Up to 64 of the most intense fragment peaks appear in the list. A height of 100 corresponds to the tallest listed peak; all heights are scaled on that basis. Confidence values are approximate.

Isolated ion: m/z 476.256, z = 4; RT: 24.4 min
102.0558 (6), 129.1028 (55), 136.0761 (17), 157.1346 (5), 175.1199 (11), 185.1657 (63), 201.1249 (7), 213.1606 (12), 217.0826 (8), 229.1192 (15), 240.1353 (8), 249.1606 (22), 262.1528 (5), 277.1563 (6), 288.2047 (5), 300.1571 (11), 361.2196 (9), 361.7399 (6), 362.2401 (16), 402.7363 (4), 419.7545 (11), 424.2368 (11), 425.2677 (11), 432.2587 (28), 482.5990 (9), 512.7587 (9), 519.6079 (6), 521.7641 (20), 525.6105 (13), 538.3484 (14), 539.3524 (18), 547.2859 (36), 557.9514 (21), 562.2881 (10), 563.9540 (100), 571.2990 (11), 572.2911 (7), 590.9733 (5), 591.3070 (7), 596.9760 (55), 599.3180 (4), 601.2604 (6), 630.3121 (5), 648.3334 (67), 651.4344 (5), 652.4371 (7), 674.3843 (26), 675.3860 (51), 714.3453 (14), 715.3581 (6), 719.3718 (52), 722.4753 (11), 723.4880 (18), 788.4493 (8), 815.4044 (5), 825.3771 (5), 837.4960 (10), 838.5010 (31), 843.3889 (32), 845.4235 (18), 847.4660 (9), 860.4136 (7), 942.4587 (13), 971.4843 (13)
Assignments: 102.0558 Imm-E; 175.1199 y1; 185.1657 a2; 213.1606 b2; 217.0826 int. TD; 262.1528 y2; 361.2196 y3; 424.2368 y8++; 432.2587 y4; 482.5990 y13+++; 525.6105 y14+++; 547.2859 y5; 563.9540 y15+++; 596.9760 y16+++; 648.3334 y6; 719.3718 y7; 845.4235 y15++; 847.4660 y8
First choice: LVDEARELEKATDAVSR, 0.99
Backbone bonds with an ion: 12 of 16; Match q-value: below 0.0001; Protein match: F420-dependent methylenetetrahydromethanopterin dehydrogenase (mtd, Q6M099); Residues: 241-257; Organism: Methanococcus maripaludis; Measured neutral mass: 1900.995 Da; Order taken from the database: A5-E9
Probably co-isolated: IDALLHLR (2+), giving 229.1192 b2; 288.2047 y2; 300.1571 b3; 538.3484 y4; 651.4344 y5; 722.4753 y6; 837.4960 y7

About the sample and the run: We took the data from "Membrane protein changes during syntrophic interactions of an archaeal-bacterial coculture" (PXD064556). Species listed for the study: Nitratidesulfovibrio vulgaris str. Hildenborough and Methanococcus maripaludis S2. Sample details: material: whole cells; medium: CCMA medium, anaerobic, 37 °C; time: stationary phase. Enzyme used for proteolysis: trypsin. Fragmentation by HCD; spectra measured on Orbitrap Exploris 480.